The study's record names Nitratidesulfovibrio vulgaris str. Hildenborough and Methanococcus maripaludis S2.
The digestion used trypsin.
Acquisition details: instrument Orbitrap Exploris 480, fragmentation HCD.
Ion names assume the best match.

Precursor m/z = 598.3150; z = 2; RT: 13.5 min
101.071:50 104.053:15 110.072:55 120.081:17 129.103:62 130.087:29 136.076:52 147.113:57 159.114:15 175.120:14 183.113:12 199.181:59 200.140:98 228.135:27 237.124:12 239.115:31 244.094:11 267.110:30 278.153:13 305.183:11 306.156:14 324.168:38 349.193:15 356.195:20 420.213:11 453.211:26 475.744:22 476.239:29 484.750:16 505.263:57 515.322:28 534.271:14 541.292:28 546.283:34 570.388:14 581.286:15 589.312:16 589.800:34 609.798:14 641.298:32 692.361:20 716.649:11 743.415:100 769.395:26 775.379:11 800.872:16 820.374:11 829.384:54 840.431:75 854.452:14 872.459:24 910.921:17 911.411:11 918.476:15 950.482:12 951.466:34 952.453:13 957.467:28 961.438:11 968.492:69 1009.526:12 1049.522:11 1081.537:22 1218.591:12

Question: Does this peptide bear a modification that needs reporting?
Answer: No reportable modification.

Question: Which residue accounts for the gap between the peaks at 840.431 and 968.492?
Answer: They sit 128.061 apart, and that matches glutamine (Q) (residue mass 128.059).

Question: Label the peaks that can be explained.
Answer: 147.113 = y1 | 278.153 = y2 | 349.193 = y3 | 641.298 = y5 | 769.395 = y6 | 840.431 = y7 | 968.492 = y8 | 484.750 = y8++ | 541.292 = y9++ | 228.135 = b2 | 356.195 = b3 | 918.476 = b8 | 1049.522 = b9 | 129.103 = y1-H2O | 130.087 = y1-NH3 | 950.482 = y8-H2O | 951.466 = y8-NH3 | 475.744 = y8-H2O++ | 476.239 = y8-NH3++ | 200.140 = a2 | 589.312 = precursor-H2O++ | 589.800 = precursor-NH3++ | 101.071 = immonium Q | 104.053 = immonium M | 136.076 = immonium Y

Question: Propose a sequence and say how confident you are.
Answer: NLQAKYEAMK
Conf.: near certain, 99%
Another precursor seems to contribute: SVHEPMPTGIK/2 at m/z 598.31, with 324.168 = b3 | 453.211 = b4 | 515.322 = y5 | 743.415 = y7 | 872.459 = y8